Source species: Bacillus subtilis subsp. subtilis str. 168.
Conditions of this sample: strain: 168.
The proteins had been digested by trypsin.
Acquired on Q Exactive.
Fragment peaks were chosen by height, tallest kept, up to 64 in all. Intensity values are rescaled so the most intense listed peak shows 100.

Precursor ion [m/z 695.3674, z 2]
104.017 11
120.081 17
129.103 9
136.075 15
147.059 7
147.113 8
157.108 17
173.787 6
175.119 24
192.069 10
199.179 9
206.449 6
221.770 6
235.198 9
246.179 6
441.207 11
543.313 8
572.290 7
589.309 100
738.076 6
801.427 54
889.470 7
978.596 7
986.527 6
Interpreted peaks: 175.119 is y1; 801.427 is y7; 589.309 is b5; 157.108 is y1-H2O; 441.207 is y4-NH3; 572.290 is b5-NH3; 120.081 is imm(F)
Possible identities:
#1 RFVADPFVPGER (confidence 0.60)
Observed mass: 1388.720 Da